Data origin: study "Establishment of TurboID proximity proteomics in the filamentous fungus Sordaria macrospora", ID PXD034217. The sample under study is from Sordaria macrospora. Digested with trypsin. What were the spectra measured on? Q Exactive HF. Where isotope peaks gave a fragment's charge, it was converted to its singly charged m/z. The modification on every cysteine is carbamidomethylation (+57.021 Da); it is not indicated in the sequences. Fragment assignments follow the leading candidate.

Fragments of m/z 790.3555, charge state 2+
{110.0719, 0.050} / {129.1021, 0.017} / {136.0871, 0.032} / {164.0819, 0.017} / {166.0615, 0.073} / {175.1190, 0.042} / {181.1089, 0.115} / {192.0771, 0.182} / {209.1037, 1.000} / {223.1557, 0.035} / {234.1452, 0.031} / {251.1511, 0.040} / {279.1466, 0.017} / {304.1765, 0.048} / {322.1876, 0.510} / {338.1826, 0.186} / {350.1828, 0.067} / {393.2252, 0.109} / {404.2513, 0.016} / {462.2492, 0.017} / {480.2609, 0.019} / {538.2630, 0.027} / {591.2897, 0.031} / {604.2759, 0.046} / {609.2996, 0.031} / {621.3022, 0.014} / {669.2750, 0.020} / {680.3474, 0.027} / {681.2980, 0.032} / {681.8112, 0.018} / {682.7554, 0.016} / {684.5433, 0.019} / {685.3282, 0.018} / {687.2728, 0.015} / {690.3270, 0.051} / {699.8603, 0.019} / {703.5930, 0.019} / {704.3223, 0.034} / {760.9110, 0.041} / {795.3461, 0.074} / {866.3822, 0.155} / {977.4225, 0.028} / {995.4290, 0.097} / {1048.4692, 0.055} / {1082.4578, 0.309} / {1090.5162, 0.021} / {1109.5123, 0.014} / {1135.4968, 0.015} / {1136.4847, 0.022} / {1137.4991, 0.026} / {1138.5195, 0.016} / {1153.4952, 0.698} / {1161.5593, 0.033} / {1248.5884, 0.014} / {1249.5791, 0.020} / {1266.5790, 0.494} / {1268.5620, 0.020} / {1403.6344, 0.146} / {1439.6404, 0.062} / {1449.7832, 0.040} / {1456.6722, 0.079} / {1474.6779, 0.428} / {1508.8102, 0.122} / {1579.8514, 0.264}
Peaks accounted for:
- y(4), 538.2630
- b(2), 209.1037
- b(3), 322.1876
- b(4), 393.2252
- b(5), 480.2609
- b(6), 609.2996
- b(3)-H2O, 304.1765
- b(5)-H2O, 462.2492
- b(6)-H2O, 591.2897
- a(2), 181.1089
- HI-CO internal, 223.1557
- HI internal, 251.1511
- imm. H, 110.0719
Possible identities:
* AHIASEACMAEYRA (confidence 0.99)
Mods: only the fixed ones
Precursor error: +2.9 ppm
Explained intensity: 32%
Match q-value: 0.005
Organism: Sordaria macrospora